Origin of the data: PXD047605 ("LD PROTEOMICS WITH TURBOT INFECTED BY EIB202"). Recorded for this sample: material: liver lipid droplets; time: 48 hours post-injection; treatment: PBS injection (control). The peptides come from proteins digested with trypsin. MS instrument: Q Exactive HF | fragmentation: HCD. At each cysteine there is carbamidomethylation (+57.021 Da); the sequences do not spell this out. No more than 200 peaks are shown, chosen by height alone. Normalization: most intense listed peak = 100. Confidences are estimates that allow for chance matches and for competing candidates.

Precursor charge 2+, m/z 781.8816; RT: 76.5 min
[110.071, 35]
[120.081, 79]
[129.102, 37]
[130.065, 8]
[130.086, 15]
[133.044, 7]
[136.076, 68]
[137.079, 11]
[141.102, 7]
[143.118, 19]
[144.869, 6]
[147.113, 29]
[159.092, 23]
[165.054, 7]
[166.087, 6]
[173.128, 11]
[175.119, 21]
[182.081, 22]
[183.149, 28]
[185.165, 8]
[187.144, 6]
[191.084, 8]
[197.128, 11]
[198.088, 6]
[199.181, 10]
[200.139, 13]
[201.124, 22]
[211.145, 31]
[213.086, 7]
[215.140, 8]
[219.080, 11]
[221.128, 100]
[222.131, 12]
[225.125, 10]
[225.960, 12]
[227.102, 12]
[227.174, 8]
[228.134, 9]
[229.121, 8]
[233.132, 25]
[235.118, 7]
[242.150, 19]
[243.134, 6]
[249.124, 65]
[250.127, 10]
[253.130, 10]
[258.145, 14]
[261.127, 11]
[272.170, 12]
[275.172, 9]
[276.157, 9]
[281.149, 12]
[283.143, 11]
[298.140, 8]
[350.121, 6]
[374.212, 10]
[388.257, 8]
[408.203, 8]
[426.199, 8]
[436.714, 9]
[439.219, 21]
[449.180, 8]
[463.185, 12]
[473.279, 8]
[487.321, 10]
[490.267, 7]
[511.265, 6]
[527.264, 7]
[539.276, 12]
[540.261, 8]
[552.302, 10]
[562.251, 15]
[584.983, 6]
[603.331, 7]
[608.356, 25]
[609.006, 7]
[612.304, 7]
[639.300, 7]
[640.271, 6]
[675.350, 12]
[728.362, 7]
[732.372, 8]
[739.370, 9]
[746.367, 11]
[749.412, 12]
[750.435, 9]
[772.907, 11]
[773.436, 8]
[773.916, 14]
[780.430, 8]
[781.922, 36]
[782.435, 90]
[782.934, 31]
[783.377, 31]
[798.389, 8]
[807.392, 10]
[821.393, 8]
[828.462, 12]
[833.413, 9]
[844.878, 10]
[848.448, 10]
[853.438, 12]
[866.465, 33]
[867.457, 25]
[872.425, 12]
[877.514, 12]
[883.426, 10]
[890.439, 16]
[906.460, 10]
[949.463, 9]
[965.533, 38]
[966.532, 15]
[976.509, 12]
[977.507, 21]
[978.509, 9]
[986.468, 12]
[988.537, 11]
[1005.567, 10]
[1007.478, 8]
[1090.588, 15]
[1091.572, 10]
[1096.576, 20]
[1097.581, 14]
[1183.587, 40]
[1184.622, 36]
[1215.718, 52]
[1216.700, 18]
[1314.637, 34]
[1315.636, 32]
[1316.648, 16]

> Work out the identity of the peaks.
mz,ion
120.081,immonium F
129.102,y1-H2O
130.086,y1-NH3
136.076,immonium Y
137.079,immonium Y isotope
147.113,y1
221.128,a2
222.131,a2 isotope
249.124,b2
250.127,b2 isotope
258.145,y2-H2O
276.157,y2
350.121,internal-MSM
439.219,y3
449.180,b4-H2O
552.302,y4
848.448,y7-H2O
866.465,y7
965.533,y8
966.532,y8 isotope
1096.576,y9
1097.581,y9 isotope
1183.587,y10
1314.637,y11
1315.636,y11 isotope
1316.648,y11 2nd isotope

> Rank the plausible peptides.
TFMSMVSNLLYEK
Estimated probability: 0.99
Competing matches: none close
Likely interfering peptide: M[Oxidation]ISDVIASGIQPLQNLYVIQK (3+), giving b2 261.127, y2 275.172, y3 388.257, b4 463.185, y4 487.321, b8 833.413, y7 877.514, y10 1215.718